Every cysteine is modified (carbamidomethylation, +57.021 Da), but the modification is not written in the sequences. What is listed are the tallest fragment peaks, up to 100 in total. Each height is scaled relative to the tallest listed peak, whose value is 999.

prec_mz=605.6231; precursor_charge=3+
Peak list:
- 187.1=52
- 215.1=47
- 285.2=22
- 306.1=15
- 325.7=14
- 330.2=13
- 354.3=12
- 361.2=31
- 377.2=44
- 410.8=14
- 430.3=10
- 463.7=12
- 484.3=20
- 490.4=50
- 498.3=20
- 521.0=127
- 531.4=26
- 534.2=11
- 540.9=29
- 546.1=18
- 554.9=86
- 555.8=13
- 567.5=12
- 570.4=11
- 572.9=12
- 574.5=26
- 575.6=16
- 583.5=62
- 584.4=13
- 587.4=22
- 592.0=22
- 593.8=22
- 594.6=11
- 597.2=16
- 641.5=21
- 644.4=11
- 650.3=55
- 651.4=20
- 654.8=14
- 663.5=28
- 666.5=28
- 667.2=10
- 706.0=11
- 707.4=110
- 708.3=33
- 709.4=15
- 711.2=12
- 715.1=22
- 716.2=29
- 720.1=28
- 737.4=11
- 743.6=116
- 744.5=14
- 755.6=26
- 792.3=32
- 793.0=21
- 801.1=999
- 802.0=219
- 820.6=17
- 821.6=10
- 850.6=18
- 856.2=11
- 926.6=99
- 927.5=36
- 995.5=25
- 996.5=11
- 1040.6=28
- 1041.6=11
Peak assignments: y3 = 377.2; y4 = 490.4; y5 = 650.3; y6 = 707.4; y11^2+ = 641.5; y12^2+ = 715.1; y13^2+ = 743.6; y14^2+ = 801.1; b2 = 215.1; b9 = 995.5; b9^2+ = 498.3; b10^2+ = 554.9; b11^2+ = 583.5; b12^2+ = 663.5; b13^2+ = 720.1; b14^2+ = 755.6; a2 = 187.1; y5 isotope = 651.4; y6 isotope = 708.3; b9 isotope = 996.5
Best hit: DVDGFHPLNIGCLAMR [very high]
Modifications: only the fixed ones
Calculated monoisotopic mass: 1813.8604 Da
Cleavages seen: 10 of 15
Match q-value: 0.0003
Source protein: Uncharacterized protein (CHLRE_03g182450v5, A8JH65)
Location: 161-176
Protein's organism: Chlamydomonas reinhardtii
Observed mass: 1813.847 Da

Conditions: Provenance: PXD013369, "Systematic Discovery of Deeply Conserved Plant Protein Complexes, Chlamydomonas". Organism of origin: Chlamydomonas reinhardtii. Experimental condition: run type: fraction series; strain: UTEX 2337 (cell wall-less); material: whole cells; extract: nuclear extract (CelLytic PN kit); method: size exclusion fractionation (BioSep-SEC-s4000), Orbitrap Fusion; fraction: 34. Protease for the digest: trypsin. Fragments were measured at unit resolution, so match them within 0.5 m/z.